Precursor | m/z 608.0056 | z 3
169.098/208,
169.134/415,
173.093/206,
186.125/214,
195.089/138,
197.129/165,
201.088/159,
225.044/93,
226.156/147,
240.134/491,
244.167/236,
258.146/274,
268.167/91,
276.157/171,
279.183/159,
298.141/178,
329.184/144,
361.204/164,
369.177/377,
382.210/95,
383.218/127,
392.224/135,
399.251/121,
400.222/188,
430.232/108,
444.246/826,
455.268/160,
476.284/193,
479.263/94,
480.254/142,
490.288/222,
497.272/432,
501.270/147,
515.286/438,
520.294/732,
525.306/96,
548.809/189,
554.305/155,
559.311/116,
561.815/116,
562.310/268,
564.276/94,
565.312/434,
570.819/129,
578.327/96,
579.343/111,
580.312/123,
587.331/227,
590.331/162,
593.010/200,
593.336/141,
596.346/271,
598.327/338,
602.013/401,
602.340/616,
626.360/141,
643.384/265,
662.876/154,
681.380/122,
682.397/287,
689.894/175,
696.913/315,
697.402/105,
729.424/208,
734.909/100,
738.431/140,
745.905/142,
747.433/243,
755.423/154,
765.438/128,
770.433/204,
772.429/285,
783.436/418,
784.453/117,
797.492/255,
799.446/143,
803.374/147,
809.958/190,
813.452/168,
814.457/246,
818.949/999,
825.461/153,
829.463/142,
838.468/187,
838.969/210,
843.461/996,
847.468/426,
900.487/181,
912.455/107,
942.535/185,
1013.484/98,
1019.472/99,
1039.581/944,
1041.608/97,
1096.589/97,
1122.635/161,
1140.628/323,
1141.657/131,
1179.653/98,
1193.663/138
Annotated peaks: [(169.098, "b3-NH3++"), (169.134, "internal-PV-CO"), (173.093, "internal-AE-CO"), (197.129, "internal-PV"), (201.088, "internal-AE"), (240.134, "internal-PAA"), (258.146, "y5++"), (268.167, "internal-PVA"), (276.157, "y2"), (298.141, "internal-PAE"), (329.184, "y3-H2O"), (369.177, "internal-PAAE"), (383.218, "b7-H2O++"), (392.224, "b7++"), (400.222, "internal-AAEK"), (430.232, "internal-AEKT"), (444.246, "y4"), (490.288, "b9++"), (497.272, "y5-H2O"), (515.286, "y5"), (520.294, "y10++"), (525.306, "internal-PVAEK"), (554.305, "b5"), (561.815, "y11-H2O++"), (562.310, "y11-NH3++"), (570.819, "y11++"), (590.331, "b11++"), (596.346, "internal-PVAEKA"), (598.327, "internal-PAAEKT"), (602.013, "precursor-H2O+++"), (602.340, "precursor-NH3+++"), (626.360, "y6-NH3"), (643.384, "y6"), (681.380, "b13-NH3++"), (682.397, "b6"), (689.894, "b13++"), (729.424, "b14-H2O++"), (734.909, "y14++"), (738.431, "b14++"), (765.438, "b7-H2O"), (770.433, "y15++"), (772.429, "y7"), (783.436, "b7"), (809.958, "y16-H2O++"), (818.949, "y16++"), (825.461, "y8-H2O"), (829.463, "b16-H2O++"), (838.468, "b16++"), (838.969, "b16++ 13C"), (843.461, "y8"), (942.535, "y9"), (1039.581, "y10"), (1122.635, "y11-H2O"), (1140.628, "y11"), (1179.653, "b11")]
Potential peptides: {"K(+57.02)PAAEKTPVAEKAPAEK": 0.55, "(+57.02)-KPAAEKTPVAEKAPAEK": 0.25, "KPAAEK(+57.02)TPVAEKAPAEK": 0.10}
These differ only in where the modification sits.
Precursor neutral mass: 1820.995 Da

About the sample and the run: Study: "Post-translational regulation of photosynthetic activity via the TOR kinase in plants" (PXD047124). Sample species: Nicotiana benthamiana. Protease used: trypsin. Note that the data were acquired on Q Exactive with HCD fragmentation.